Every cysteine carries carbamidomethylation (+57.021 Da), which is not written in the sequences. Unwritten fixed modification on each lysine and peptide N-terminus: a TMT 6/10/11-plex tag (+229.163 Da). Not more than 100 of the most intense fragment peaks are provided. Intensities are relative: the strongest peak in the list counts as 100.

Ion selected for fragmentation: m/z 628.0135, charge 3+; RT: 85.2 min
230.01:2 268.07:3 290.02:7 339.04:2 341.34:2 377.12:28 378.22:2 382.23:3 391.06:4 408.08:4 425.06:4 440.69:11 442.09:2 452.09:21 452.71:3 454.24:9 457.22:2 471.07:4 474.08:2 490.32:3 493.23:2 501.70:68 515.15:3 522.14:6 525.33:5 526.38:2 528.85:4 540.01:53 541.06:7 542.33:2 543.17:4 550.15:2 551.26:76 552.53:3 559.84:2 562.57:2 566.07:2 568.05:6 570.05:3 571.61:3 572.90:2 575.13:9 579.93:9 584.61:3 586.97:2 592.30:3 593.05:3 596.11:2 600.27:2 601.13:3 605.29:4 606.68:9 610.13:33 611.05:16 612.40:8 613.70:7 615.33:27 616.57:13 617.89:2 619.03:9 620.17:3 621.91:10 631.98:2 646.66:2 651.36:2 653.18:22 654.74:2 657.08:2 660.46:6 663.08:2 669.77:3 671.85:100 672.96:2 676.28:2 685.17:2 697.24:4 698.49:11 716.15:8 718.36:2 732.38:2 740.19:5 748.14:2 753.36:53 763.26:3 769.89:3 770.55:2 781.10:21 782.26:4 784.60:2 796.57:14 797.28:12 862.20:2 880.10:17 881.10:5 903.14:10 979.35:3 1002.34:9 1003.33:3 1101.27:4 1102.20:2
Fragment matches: 290.02 [y_2]; 377.12 [y_3]; 540.01 [y_4]; 653.18 [y_5]; 781.10 [y_6]; 880.10 [y_7]; 440.69 [y_7^2+]; 979.35 [y_8]; 571.61 [y_9^2+]; 740.19 [b_5]; 903.14 [b_6]; 452.09 [b_6^2+]; 1002.34 [b_7]; 501.70 [b_7^2+]; 551.26 [b_8^2+]; 615.33 [b_9^2+]; 671.85 [b_10^2+]; 753.36 [b_11^2+]; 796.57 [b_12^2+]; 621.91 [precursor-18^3+]; 378.22 [y_3 isotope]; 541.06 [y_4 isotope]; 782.26 [y_6 isotope]; 881.10 [y_7 isotope]; 1003.33 [b_7 isotope]
Rank 1: VLSPNYVVQLYSDR, 0.99
PTMs: only the fixed ones; Theoretical neutral mass: 1881.0199 Da; Error: -0.7 ppm; Backbone bonds with an ion: 8 of 13; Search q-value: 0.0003; Protein: Polynucleotide 5'-hydroxyl-kinase NOL9 (Nol9, Q3TZX8); Taxon: Mus musculus

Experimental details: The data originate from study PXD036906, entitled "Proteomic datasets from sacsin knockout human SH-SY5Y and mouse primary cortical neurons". The specimen is from Mus musculus. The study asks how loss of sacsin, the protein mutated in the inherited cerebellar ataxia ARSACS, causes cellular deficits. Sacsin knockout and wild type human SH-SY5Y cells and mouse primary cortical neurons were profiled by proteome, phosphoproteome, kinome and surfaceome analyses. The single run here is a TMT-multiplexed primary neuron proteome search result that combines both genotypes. Proteins were subjected to digestion with trypsin. Dissociation method: CID. Fragments were measured at unit resolution, so match them within 0.5 m/z.